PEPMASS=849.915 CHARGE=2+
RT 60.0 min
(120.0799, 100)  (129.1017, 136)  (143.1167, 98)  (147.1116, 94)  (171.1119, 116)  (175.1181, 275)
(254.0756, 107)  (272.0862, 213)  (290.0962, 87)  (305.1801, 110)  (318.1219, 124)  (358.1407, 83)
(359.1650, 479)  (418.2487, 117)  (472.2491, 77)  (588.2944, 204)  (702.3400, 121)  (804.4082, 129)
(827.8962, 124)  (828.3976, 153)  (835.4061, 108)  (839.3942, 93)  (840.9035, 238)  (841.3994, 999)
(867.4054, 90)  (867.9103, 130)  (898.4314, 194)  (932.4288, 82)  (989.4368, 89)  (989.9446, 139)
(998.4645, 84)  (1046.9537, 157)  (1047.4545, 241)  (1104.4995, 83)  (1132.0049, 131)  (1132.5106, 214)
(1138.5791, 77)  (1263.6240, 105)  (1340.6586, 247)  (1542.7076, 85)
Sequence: RSDIQTSGFSLATC(cam)R [very likely, 90%]
Bond coverage: 6 of 14 | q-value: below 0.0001 | From protein: Calpain-2 catalytic subunit (CAPN2, A0A671TE09) | Location: 561-575 | Order not shown by the fragments: S2-D3, Q5-T6, S7-A12, T13-C14
Explained peaks: 120.0799 imm. F; 175.1181 y1; 318.1219 y2-NH3; 359.1650 b3; 472.2491 b4; 840.9035 precursor-H2O^2; 841.3994 precursor-NH3^2; 998.4645 y9; 1263.6240 b12; 1340.6586 y12; 1542.7076 y14
Looks chimeric with: DSSMSSSAPMEAQTTVVHNPADGTK [z=3] - 147.1116 y1; 290.0962 b3; 305.1801 y3; 588.2944 y6; 702.3400 y7; 839.3942 y8; 1138.5791 y11

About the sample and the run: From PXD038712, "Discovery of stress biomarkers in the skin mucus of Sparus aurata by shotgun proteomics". Organism: Sparus aurata. Conditions of this sample: material: skin mucus; treatment: hypoxia. The protease here was trypsin. Instrument of acquisition: Q Exactive.